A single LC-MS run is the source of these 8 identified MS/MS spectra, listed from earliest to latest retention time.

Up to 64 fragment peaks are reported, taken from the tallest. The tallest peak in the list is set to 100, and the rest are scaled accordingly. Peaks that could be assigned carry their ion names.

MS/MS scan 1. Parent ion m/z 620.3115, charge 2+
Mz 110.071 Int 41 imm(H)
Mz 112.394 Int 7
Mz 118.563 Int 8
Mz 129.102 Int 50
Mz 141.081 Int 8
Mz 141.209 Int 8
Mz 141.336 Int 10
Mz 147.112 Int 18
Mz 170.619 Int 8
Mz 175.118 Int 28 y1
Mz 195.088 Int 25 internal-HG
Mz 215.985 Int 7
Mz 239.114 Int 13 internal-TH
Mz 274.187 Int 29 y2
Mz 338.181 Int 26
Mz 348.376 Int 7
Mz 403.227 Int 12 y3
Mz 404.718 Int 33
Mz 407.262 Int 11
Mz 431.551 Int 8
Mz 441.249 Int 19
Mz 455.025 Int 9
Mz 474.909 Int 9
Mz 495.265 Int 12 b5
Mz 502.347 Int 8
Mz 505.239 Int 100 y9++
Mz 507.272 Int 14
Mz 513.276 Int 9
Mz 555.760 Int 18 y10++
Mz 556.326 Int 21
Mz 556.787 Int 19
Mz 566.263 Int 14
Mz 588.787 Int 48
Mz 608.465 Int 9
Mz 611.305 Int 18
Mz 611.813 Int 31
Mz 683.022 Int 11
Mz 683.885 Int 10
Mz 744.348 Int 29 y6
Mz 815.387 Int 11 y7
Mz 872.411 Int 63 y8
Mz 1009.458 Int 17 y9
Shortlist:
- KTHGAPEDEVR selected as M+1 - secure, 99%
PTMs: none

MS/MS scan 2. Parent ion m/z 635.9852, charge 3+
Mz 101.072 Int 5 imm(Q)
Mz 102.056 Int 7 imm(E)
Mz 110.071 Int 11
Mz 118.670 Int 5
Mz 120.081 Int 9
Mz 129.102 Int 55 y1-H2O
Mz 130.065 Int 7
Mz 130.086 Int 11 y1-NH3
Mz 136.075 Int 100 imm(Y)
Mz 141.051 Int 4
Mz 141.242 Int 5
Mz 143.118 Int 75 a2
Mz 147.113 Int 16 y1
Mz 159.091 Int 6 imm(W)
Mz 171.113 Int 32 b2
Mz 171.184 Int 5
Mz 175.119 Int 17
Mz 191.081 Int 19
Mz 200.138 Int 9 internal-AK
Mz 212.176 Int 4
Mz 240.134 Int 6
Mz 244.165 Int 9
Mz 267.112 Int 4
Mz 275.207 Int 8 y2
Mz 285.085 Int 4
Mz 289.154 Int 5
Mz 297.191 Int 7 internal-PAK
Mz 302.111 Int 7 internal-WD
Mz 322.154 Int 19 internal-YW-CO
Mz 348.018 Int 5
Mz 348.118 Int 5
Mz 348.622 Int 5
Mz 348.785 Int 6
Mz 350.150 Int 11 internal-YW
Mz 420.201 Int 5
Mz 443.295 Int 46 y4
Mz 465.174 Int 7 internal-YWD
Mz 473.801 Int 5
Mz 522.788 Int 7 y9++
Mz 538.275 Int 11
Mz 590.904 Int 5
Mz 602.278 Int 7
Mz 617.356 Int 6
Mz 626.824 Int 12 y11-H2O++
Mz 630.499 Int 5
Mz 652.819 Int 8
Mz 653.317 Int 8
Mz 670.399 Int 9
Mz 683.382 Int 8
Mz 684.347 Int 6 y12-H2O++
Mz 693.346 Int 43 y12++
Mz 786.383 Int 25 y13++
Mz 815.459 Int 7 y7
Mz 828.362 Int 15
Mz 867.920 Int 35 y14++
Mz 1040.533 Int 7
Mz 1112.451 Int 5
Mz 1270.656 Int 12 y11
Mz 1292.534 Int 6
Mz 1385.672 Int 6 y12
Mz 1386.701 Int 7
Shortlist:
- AVYWDPETQKEDPAKK selected as M+1 - secure, 99%
PTMs: none

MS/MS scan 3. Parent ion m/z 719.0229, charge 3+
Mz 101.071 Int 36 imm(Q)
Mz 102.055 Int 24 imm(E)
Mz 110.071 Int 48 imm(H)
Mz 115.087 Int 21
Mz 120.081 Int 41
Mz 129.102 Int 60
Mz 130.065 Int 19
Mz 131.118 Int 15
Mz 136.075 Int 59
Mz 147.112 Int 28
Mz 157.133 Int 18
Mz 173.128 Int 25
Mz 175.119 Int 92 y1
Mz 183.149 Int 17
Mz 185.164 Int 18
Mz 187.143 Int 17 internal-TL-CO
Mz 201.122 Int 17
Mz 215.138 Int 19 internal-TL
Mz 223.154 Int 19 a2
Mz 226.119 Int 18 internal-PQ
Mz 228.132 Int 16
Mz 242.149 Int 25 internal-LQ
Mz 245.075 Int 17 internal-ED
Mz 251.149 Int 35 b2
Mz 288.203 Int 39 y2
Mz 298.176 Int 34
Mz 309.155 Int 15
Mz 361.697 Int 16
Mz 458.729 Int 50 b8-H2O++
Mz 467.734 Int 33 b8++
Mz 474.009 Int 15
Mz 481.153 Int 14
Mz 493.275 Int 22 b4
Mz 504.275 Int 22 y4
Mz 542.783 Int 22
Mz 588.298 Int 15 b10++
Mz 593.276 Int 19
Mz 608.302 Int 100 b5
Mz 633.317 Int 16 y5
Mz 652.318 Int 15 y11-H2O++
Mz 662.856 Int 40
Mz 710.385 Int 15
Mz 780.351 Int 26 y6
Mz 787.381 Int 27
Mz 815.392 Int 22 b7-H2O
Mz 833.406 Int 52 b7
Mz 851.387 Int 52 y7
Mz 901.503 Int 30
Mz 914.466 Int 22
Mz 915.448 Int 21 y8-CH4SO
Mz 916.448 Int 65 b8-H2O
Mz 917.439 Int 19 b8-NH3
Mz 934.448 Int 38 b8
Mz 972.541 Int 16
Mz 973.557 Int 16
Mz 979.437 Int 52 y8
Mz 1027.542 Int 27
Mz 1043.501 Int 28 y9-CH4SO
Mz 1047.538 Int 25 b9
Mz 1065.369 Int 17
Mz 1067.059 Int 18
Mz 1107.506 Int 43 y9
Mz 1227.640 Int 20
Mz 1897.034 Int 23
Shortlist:
- HLLEDPQTLQQAM[+15.9949]ESEIR selected as M+1 - secure, 99%
PTMs: oxidation on M13

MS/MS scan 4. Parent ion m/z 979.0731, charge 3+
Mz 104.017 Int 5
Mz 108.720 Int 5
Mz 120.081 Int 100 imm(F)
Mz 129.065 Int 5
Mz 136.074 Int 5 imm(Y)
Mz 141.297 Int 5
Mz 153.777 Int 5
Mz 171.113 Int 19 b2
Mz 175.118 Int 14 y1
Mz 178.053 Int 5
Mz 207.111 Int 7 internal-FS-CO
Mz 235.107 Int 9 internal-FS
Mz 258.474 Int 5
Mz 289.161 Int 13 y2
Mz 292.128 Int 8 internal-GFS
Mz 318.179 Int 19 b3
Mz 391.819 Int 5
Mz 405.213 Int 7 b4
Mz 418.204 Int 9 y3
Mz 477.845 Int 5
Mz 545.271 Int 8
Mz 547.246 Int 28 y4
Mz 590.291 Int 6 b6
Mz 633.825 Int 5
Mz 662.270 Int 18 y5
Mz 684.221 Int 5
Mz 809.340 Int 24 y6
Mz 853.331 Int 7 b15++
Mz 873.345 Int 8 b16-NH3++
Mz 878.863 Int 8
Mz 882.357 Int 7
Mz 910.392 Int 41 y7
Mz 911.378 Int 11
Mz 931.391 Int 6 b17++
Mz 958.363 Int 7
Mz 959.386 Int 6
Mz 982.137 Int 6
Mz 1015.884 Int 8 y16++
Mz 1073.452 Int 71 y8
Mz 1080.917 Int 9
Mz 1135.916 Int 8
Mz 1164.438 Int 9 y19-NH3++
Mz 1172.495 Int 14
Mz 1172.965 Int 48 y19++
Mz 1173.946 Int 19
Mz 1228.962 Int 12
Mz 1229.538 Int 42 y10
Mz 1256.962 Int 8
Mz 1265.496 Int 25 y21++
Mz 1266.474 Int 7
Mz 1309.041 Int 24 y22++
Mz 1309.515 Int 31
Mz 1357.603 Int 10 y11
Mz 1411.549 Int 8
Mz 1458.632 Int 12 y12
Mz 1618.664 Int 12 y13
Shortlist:
- LGFSGQGQEDC[+57.0215]HC[+57.0215]TQGVYTFDEENR selected as M+1 - secure, 99%
PTMs: carbamidomethylation on C11 and carbamidomethylation on C13

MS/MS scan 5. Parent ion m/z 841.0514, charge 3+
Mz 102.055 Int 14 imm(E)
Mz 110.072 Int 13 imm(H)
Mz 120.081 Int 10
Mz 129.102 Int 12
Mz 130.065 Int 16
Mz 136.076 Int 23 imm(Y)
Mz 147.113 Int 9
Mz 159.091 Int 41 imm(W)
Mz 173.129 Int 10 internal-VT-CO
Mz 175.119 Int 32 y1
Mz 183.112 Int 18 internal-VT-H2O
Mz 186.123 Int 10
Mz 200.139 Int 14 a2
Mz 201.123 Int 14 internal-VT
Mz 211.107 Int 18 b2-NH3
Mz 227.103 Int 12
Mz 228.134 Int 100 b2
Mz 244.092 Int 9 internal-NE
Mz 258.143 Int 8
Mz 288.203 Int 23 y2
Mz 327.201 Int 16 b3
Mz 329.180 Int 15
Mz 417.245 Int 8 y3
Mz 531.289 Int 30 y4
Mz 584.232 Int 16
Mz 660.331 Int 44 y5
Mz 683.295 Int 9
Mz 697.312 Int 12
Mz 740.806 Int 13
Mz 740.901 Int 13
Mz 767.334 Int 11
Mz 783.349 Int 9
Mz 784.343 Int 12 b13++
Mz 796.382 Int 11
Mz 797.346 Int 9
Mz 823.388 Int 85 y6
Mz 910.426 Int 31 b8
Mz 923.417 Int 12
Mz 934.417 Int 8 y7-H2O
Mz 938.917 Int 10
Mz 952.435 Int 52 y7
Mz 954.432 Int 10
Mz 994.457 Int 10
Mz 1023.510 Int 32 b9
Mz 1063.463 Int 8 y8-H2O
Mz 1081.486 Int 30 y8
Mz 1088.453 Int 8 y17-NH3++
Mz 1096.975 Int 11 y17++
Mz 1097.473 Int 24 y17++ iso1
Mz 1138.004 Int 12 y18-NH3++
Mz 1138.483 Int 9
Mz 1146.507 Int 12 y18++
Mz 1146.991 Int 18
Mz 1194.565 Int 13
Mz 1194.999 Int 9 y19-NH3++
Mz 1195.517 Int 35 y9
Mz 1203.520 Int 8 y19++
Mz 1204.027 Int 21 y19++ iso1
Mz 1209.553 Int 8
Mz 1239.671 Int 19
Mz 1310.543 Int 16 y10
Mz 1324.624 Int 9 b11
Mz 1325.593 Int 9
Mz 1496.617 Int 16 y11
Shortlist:
- INVTSEHEIWDNEEYENELR selected as M+2 - secure, 99%
PTMs: none | Source protein: 1,3-beta-glucan synthase (Mp_3g24830, A0AAF6B4H1) | Position in protein: 1217-1236

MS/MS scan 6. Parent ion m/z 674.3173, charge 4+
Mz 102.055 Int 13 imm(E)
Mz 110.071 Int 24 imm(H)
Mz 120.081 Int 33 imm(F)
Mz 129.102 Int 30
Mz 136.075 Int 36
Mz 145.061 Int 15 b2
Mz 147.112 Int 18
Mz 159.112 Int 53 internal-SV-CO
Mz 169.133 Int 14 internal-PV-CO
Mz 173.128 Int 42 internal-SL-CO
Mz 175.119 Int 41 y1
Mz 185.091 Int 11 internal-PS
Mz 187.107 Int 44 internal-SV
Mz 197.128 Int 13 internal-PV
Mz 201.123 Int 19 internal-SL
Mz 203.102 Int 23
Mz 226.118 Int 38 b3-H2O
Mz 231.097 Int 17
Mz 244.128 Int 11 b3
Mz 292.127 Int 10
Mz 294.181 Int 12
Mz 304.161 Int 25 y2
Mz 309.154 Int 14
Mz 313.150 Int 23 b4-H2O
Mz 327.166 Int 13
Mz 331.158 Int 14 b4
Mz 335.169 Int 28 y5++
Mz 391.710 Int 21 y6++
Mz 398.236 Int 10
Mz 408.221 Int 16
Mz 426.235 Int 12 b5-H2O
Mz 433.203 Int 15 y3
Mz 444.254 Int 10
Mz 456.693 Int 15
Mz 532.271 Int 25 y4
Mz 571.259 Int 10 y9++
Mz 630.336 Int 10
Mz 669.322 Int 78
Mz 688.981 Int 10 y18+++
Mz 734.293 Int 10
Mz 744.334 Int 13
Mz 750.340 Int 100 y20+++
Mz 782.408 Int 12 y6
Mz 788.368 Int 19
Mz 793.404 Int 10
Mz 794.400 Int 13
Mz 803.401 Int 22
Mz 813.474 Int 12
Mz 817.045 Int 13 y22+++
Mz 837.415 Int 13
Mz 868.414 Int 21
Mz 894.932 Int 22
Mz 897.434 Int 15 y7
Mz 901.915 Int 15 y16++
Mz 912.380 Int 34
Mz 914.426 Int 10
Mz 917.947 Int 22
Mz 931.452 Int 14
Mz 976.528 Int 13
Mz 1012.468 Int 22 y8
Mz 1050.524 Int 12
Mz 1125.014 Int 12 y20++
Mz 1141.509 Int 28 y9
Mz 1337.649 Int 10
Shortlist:
- GSVSLPSFDHGVGDPVEDDIHVEER selected as M+2 - secure, 99%
PTMs: none

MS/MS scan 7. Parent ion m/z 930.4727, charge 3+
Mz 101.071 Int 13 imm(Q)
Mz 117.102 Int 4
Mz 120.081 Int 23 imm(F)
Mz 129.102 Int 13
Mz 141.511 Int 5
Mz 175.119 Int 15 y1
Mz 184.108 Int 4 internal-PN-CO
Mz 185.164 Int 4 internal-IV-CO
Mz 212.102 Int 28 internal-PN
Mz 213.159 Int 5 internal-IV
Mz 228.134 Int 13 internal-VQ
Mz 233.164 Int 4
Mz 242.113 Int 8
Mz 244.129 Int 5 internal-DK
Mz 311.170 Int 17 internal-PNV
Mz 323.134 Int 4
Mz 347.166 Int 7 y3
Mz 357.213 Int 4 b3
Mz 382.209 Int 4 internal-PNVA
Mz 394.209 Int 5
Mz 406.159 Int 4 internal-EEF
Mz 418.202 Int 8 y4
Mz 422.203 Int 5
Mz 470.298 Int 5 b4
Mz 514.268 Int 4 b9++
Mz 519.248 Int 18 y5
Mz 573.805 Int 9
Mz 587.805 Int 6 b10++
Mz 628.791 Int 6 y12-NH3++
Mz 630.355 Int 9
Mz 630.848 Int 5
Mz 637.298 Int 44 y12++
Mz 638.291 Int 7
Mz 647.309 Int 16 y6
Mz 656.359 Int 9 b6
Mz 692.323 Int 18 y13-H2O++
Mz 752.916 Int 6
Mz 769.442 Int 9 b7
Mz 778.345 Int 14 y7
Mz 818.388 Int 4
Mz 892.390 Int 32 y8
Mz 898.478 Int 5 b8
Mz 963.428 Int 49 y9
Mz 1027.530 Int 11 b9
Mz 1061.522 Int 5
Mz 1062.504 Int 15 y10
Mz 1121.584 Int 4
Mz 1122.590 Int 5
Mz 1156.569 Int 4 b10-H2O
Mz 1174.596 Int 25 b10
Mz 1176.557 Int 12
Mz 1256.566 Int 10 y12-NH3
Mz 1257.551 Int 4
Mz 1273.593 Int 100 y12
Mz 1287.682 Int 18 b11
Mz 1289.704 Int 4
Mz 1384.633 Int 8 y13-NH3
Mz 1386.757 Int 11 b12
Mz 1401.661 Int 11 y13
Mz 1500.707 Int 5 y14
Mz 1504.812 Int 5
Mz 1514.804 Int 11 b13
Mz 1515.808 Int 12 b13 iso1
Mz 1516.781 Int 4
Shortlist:
- IDKLGEIEEFIVQPNVANMQTAGDR selected as M+2 - secure, 99%
PTMs: none | Source protein: Clathrin heavy chain (AXG93_2402s1260, A0A176VTJ1) | Position in protein: 1194-1218

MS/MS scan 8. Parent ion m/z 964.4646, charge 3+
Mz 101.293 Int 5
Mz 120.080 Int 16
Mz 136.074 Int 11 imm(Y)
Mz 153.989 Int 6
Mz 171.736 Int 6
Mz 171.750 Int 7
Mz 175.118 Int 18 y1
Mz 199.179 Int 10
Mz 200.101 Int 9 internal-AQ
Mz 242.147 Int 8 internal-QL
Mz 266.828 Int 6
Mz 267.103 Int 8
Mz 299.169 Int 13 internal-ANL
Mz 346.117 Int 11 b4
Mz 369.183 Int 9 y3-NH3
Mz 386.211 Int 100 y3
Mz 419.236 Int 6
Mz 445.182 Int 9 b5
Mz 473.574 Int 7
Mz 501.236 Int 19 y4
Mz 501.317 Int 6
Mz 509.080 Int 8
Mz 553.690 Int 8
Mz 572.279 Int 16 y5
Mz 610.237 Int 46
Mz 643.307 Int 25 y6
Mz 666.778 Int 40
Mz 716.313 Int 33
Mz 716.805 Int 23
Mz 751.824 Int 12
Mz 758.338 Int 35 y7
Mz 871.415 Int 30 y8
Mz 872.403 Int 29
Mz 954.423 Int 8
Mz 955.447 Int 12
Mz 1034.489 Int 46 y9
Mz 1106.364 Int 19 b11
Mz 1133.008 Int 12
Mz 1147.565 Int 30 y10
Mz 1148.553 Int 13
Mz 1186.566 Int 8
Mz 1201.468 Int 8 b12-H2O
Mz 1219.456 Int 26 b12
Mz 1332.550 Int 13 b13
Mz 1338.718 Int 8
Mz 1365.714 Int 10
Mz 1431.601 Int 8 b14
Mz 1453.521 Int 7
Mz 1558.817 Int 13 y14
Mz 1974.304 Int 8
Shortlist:
- C[+57.0215]GGAVDDDMANLIVAQLLYLDAADPNR selected as M+1 - secure, 99%
PTMs: carbamidomethylation on C1 | Source protein: ATP-dependent Clp protease proteolytic subunit (AXG93_1603s1010, A0A176VUW5) | Position in protein: 125-151

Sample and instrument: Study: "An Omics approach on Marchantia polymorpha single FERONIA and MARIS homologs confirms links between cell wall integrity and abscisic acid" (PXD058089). Origin (species): Marchantia polymorpha. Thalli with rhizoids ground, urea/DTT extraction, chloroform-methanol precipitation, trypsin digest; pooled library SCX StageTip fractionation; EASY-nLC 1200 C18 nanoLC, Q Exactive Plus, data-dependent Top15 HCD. Conditions of this sample: run type: fraction series; material: thallus with rhizoids; pooled conditions: Tak-1, Tak-2, Mpfer-1, Mpmri-1; extract: strong cation exchange fractionation; fraction: SCX fraction 8. Peptides were produced with trypsin as the protease. MS/MS on Q Exactive Plus, fragmentation by HCD.